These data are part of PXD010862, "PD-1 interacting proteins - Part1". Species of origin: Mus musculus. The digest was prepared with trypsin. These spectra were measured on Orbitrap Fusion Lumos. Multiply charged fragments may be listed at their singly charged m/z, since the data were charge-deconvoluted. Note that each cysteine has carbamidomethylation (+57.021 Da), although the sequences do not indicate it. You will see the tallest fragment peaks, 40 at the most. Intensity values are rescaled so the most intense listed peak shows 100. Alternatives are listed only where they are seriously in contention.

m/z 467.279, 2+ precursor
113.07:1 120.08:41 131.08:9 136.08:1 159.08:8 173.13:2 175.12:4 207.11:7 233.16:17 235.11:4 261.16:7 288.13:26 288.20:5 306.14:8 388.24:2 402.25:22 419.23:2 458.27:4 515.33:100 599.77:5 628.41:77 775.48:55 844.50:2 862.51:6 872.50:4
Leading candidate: ASFLLNLR, 99%
PTMs: none
Calculated monoisotopic mass: 932.5444 Da
Matched intensity: 97%
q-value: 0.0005
Protein: Unconventional myosin-Ic (Myo1c, Q9WTI7)
Residues: 814-821
Species: Mus musculus
Peaks accounted for:
- Imm-F, 120.08
- a2, 131.08
- b2, 159.08
- y1, 175.12
- SF-28 internal, 207.11
- FL-28 internal, 233.16
- SF internal, 235.11
- FL internal, 261.16
- b3-18, 288.13
- y2, 288.20
- b3, 306.14
- y6^2, 388.24
- y3, 402.25
- b4, 419.23
- precursor-18^2, 458.27
- y4, 515.33
- y5, 628.41
- y6, 775.48
- y7-18, 844.50
- y7, 862.51